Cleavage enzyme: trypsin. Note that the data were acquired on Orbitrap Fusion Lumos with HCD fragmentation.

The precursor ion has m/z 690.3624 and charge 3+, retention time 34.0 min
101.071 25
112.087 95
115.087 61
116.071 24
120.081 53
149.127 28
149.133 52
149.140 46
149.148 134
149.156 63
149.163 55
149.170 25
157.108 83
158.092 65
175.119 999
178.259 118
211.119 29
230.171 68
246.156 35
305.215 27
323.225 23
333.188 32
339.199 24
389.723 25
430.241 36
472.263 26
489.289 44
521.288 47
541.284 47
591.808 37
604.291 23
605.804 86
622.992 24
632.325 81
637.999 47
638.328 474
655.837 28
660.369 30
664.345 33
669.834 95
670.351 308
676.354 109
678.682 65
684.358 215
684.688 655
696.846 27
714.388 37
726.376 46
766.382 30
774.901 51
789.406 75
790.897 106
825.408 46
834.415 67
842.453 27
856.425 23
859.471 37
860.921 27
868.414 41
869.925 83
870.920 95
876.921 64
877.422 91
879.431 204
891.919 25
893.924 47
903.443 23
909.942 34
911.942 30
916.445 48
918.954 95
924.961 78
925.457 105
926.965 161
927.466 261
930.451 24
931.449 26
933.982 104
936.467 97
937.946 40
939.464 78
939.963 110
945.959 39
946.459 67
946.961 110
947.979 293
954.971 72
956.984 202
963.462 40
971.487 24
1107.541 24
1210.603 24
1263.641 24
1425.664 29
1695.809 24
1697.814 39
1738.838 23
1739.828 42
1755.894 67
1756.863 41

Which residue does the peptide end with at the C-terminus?
Arginine [R].

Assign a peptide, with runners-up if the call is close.
[TMTpro]-SEREFQEQLESARR - 0.99

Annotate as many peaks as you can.
101.071: Q immonium, 112.087: R-NH3 immonium, 120.081: F immonium, 157.108: y1-H2O, 158.092: y1-NH3, 175.119: y1, 305.215: tag ion, 339.199: b3(2+), 430.241: y7(2+), 472.263: y4-NH3, 489.289: y4, 521.288: b2, 541.284: b6(2+), 605.804: b7(2+), 632.325: y10(2+), 660.369: b3-NH3, 669.834: b8(2+), 684.358: prec-H2O(3+), 684.688: prec-NH3(3+), 696.846: y11(2+), 714.388: y6-NH3, 726.376: b9(2+), 766.382: y12-NH3(2+), 774.901: y12(2+), 789.406: b4-NH3, 790.897: b10(2+), 825.408: b11-H2O(2+), 834.415: b11(2+), 842.453: y7-NH3, 859.471: y7, 860.921: b12-H2O(2+), 869.925: b12(2+), 936.467: b5-NH3, 939.464: b13-NH3(2+), 939.963: b13-NH3(2+) M+1, 947.979: b13(2+), 971.487: y8-NH3, 1210.603: b7, 1263.641: y10